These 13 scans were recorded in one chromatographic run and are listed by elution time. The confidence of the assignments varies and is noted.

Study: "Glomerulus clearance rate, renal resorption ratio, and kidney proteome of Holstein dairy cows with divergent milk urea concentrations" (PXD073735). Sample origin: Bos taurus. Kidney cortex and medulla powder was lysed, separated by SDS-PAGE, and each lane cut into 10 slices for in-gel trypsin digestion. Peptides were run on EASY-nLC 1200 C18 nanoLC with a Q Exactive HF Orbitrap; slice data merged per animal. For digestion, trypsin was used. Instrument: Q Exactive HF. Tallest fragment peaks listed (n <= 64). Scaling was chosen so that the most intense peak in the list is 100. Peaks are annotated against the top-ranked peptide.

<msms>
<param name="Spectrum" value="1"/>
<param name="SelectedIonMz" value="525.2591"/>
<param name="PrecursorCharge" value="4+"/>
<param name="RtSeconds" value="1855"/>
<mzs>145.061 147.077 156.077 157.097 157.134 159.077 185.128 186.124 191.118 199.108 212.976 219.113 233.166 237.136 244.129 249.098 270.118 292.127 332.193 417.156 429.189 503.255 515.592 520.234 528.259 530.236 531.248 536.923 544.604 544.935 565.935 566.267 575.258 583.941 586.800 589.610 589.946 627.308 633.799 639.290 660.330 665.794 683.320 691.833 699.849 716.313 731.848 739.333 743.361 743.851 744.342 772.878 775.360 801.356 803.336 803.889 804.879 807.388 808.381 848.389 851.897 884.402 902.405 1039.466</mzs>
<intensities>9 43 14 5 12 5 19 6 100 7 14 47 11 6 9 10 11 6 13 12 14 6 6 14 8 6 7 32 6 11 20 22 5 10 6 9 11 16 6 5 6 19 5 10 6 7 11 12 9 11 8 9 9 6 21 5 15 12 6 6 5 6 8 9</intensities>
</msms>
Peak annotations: y1 = 147.077, int(LA-CO) = 157.134, int(AS) = 159.077, int(LA) = 185.128, int(GK) = 186.124, a2 = 191.118, b2 = 219.113, b3 = 332.193, y5 = 503.255, y14 3+ = 536.923, y15 3+ = 565.935, y15 3+ isotope = 566.267, b16 3+ = 589.610, b16 3+ isotope = 589.946, y17 3+ = 627.308, y12-NH3 2+ = 683.320, y12 2+ = 691.833, y14-CH4SO 2+ = 772.878, y14 2+ = 804.879, y15 2+ = 848.389
Best candidate: AFLASPEHM(+15.99)NRPIN(+0.98)GNGKQ
Est. probability: 55%
Could also be: AFLASPEHM(+15.99)N(+0.98)RPINGNGKQ (5%); AFLASPEHM(+15.99)NRPINGN(+0.98)GKQ (5%); another sequence or form (35%)
Too few site-determining ions to place the modification firmly.

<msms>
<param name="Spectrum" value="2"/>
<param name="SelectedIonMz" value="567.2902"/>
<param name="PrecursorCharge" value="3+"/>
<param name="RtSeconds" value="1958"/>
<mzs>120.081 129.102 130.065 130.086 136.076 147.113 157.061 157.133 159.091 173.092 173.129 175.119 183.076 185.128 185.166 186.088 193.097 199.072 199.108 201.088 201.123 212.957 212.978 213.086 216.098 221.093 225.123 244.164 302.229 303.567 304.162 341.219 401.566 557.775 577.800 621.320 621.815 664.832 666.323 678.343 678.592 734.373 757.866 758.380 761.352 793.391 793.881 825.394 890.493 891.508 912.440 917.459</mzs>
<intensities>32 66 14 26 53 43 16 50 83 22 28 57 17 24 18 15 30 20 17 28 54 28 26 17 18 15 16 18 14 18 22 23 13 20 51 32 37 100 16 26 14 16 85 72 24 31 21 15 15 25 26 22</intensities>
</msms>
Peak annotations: a2 = 157.133, Imm-W = 159.091, y1 = 175.119, b2 = 185.128, y10 2+ = 577.800, y11 2+ = 621.320, y12 2+ = 664.832, y13 2+ = 757.866, y14 2+ = 793.391
Best candidate: LAWSSPEQPRPSTSR isolated at M+1
Est. probability: 90%
Could also be: none in contention
Modifications: none | Monoisotopic mass: 1697.8485 Da | Stretches of unproven order: P6-S14

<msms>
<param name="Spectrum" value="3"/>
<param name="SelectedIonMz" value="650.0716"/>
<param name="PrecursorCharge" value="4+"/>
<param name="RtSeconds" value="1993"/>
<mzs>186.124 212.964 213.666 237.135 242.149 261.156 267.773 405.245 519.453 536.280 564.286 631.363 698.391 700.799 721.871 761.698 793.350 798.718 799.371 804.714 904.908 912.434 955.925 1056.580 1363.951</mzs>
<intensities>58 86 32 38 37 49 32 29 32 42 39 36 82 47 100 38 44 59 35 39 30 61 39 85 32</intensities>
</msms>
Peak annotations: b2 = 186.124, y2 = 261.156, y12 2+ = 721.871, y19 3+ = 761.698, y15 2+ = 912.434
Best candidate: GKQTMQVDEHPRPQTTMEQLNK isolated at M+1
Est. probability: 60%
Could also be: another sequence or form (40%)

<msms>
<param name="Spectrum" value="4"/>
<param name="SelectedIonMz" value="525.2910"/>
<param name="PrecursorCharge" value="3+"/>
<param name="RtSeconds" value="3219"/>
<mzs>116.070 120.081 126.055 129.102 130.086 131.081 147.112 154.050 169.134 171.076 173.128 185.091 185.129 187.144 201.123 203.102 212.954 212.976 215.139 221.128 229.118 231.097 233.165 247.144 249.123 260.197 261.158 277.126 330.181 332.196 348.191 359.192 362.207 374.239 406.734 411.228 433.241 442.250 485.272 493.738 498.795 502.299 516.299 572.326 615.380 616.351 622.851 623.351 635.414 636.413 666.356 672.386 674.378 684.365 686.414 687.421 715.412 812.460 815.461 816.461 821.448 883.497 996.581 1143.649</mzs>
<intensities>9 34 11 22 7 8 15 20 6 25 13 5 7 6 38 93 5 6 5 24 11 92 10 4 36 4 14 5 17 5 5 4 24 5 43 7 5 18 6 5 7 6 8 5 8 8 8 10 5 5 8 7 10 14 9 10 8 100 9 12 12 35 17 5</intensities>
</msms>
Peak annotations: nothing assigned
Best candidate: none found

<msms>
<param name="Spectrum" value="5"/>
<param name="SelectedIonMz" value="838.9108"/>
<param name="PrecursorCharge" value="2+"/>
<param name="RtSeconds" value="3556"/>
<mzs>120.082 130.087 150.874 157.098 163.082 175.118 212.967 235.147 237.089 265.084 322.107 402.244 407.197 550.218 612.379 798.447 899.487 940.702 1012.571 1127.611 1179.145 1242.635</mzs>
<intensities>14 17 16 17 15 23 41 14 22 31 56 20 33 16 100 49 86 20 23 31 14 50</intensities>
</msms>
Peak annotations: y1 = 175.118, a2 = 237.089, b2 = 265.084, b3 = 322.107, y3 = 402.244, b5 = 550.218, y5 = 612.379, y7 = 798.447, y8 = 899.487, y9 = 1012.571, y10 = 1127.611, y11 = 1242.635
Best candidate: TM(+31.99)GIDDLTGEPLVQR
Est. probability: 85%
Could also be: another sequence or form (15%)
Modifications: dioxidation on M2 | Monoisotopic mass: 1675.8087 Da | Stretches of unproven order: T1-M2, G9-E10, P11-L12, V13-Q14

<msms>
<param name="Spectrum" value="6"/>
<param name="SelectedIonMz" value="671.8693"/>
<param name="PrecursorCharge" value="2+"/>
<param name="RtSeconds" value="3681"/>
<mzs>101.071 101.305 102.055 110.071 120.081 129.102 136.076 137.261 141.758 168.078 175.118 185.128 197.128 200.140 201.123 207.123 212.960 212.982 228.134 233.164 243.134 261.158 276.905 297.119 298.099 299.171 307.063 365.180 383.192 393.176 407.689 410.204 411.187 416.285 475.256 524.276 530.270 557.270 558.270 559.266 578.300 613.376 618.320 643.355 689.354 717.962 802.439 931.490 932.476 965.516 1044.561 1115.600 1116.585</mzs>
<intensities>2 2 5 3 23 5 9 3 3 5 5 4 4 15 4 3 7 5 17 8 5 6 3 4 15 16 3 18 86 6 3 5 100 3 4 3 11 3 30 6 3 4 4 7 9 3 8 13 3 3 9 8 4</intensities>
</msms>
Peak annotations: Imm-E = 102.055, y1 = 175.118, a2 = 200.140, b2 = 228.134, b3 = 299.171, y4 = 475.256, b5-NH3 = 524.276, y5 = 618.320, y6 = 689.354, y7 = 802.439, y8 = 931.490, y9 = 1044.561, y10 = 1115.600
Best candidate: NLALELAE(+14.02)SNVR
Est. probability: 90%
Could also be: none in contention
Modifications: methylation on E8 | Monoisotopic mass: 1341.7252 Da | Stretches of unproven order: N1-L2, S9-V11

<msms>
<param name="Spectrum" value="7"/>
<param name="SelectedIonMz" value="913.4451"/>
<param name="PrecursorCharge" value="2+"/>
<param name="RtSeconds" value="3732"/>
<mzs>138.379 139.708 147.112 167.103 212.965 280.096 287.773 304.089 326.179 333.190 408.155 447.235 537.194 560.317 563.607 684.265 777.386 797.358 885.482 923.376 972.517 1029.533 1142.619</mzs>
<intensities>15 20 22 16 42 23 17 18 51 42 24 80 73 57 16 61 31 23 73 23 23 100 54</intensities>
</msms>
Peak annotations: y1 = 147.112, b2 = 280.096, y2 = 333.190, b3 = 408.155, y3 = 447.235, b4 = 537.194, y4 = 560.317, b5 = 684.265, b6 = 797.358, y7 = 885.482, y8 = 972.517, y9 = 1029.533, y10 = 1142.619
Best candidate: KC(+47.98)QEFLGSPEVINWK
Est. probability: 80%
Could also be: another sequence or form (20%)

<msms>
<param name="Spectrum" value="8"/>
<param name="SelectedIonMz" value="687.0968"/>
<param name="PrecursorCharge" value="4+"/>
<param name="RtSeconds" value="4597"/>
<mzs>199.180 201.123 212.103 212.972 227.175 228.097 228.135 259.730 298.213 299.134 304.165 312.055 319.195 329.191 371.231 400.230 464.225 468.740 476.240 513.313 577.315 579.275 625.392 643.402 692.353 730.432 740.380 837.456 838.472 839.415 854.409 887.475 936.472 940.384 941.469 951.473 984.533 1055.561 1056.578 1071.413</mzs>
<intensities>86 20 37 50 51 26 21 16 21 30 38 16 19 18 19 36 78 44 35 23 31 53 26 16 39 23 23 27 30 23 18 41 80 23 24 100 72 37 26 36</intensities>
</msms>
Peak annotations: a2 = 199.180, b2 = 227.175, b3 = 298.213, y3-CH4SO = 329.191, y4-CH4SO = 400.230, y4 = 464.225, y8 2+ = 476.240, y5-CH4SO = 513.313, y5 = 577.315, b6 = 625.392, y6 = 740.380, y7 = 854.409, y8-CH4SO = 887.475, y8 = 951.473
Best candidate: LIAVDISQVETTSSSNFPNYIAAM(+15.99)R isolated at M+2
Est. probability: 85%
Could also be: another sequence or form (15%)
Modifications: oxidation on M24 | Monoisotopic mass: 2742.3534 Da | Stretches of unproven order: V4-I6, S7-F17, A22-R25

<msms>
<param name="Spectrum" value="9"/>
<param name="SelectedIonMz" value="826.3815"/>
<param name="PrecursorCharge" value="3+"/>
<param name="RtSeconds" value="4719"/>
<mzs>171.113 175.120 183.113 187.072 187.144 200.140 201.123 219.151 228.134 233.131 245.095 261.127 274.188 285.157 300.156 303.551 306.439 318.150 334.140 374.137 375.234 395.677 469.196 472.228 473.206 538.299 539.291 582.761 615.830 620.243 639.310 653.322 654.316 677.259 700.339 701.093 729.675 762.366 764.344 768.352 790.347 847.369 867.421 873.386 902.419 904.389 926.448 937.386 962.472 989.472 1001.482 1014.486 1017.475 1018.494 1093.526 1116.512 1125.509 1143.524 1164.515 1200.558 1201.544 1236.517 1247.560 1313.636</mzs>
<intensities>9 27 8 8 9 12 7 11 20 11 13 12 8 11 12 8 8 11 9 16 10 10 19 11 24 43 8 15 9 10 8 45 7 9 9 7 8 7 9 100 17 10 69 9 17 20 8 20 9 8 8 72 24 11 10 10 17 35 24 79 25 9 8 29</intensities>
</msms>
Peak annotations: int(GL) = 171.113, y1 = 175.120, int(TV-H2O) = 183.113, int(GE) = 187.072, a3 = 200.140, int(TV) = 201.123, b3 = 228.134, int(LM(+15.99)-CO) = 233.131, int(LM(+15.99)) = 261.127, y2 = 274.188, int(LGE) = 300.156, int(GLM(+15.99)) = 318.150, int(M(+31.99)GL) = 334.140, y3 = 375.234, y4 = 538.299, int(PMEVM(+31.99)) = 620.243, y5 = 653.322, int(PMEVM(+31.99)G) = 677.259, y6 = 768.352, b8 = 847.369, y7 = 867.421, b9 = 904.389, y8 = 1014.486, b10 = 1017.475, y19-H2O 2+ = 1116.512, y19 2+ = 1125.509, y9 = 1143.524, b11 = 1164.515, y10 = 1200.558, y11 = 1313.636
Best candidate: AGVPMEVM(+31.99)GLM(+15.99)LGEFVDDYTVR
Est. probability: 55%
Could also be: AGVPM(+31.99)EVMGLM(+15.99)LGEFVDDYTVR (30%); another sequence or form (15%)
Too few site-determining ions to place the modification firmly.

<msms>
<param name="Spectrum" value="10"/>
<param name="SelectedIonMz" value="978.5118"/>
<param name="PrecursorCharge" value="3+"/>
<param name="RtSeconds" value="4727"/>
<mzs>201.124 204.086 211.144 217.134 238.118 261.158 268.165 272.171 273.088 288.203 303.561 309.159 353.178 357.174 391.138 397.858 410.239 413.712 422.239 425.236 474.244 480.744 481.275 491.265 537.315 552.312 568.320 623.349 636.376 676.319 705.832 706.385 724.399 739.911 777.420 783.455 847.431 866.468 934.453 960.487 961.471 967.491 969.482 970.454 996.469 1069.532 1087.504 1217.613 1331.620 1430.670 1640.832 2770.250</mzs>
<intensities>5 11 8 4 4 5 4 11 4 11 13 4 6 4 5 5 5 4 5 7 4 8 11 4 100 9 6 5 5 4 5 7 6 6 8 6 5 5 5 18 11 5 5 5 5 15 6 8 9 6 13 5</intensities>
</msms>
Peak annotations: int(PL) = 211.144, int(APV) = 268.165, y2 = 272.171, int(TPAS) = 357.174, b5 = 410.239, int(PLVD) = 425.236, b6 = 481.275, y5 = 537.315, b7 = 552.312, b8 = 623.349, y6 = 636.376, b9-H2O = 706.385, b9 = 724.399, b10-H2O = 777.420, y7 = 783.455, y16-H2O 2+ = 847.431, b11 = 866.468, y10 = 1069.532, y12 = 1331.620, y15 = 1640.832
Best candidate: AAPVAAAATAATPASAPLVDFGNDFVPPAPR
Est. probability: 90%
Could also be: none in contention
Modifications: none | Monoisotopic mass: 2932.5083 Da | Termini: one end was not made by the enzyme | Stretches of unproven order: A1-A5, T12-A16, P17-V19, D20-F21, G22-D24, P27-A29, P30-R31

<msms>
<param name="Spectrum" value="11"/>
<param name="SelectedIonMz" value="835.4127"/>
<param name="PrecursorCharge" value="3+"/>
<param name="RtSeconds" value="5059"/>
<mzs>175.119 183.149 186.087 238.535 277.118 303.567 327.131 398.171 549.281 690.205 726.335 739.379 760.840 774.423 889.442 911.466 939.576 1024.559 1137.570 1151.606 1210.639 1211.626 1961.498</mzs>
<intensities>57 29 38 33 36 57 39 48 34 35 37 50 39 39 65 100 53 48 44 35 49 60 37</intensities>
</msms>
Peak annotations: b3 = 327.131, b4 = 398.171, int(PAWWQG) = 726.335, y6 = 739.379, y8 = 911.466, y9 = 1024.559, y19 2+ = 1137.570, y10 = 1210.639
Best candidate: DNPAWWQGQPIWLTAMYQGLK isolated at M+1
Est. probability: 90%
Could also be: none in contention
Modifications: none | Monoisotopic mass: 2502.2154 Da | Stretches of unproven order: D1-N2, W5-I11, T14-A15, M16-K21

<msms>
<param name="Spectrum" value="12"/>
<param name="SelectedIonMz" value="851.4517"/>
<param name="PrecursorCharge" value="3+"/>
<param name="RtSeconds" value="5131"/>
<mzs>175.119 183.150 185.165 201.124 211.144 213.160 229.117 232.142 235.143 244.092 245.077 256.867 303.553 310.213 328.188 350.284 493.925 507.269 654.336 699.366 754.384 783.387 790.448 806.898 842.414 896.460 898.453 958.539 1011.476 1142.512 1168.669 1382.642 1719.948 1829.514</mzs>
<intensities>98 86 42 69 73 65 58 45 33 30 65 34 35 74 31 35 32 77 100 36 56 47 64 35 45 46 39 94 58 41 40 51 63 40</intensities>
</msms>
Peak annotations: y1 = 175.119, a2 = 183.150, int(DI-CO) = 201.124, b2 = 211.144, int(DI) = 229.117, y2 = 232.142, int(ED) = 245.077, y4 = 507.269, y5 = 654.336, y6 = 783.387, b7 = 790.448, y7 = 896.460, b9 = 958.539, y8 = 1011.476, b11 = 1168.669, y11 = 1382.642
Best candidate: LPAYFVVPAPLLEEDIEFFQGR isolated at M+2
Est. probability: 99%
Could also be: none in contention
Modifications: none | Monoisotopic mass: 2549.3206 Da | Stretches of unproven order: L1-P2, A3-V7, P8-A9, P10-L11, L12-E14, F19-Q20

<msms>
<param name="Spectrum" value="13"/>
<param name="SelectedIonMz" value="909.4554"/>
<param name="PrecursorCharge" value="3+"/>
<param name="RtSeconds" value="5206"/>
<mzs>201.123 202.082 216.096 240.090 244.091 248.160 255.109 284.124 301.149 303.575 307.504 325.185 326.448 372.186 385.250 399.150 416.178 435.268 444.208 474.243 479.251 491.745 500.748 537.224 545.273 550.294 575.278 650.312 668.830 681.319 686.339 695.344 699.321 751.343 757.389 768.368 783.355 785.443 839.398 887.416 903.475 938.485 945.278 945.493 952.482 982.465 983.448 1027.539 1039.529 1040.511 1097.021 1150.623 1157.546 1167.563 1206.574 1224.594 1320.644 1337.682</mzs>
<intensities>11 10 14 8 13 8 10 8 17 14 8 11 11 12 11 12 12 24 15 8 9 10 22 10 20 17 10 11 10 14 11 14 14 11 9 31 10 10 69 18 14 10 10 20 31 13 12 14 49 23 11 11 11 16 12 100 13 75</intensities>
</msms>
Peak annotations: int(SI) = 201.123, int(SN) = 202.082, a2 = 216.096, b2 = 244.091, int(SNV) = 301.149, int(ASNV) = 372.186, b4-NH3 = 399.150, b4 = 416.178, y3 = 435.268, y4 = 550.294, y9-H2O 2+ = 575.278, b7-H2O = 699.321, y5-NH3 = 751.343, y5 = 768.368, y6 = 839.398, b9-H2O = 887.416, y7 = 952.482, y9 = 1167.563, y10-H2O = 1206.574, y10 = 1224.594, y11-NH3 = 1320.644, y11 = 1337.682
Best candidate: QDATSTITSIASNVIGQSLAW(+31.99)DFIR
Est. probability: 40%
Could also be: another sequence or form (60%)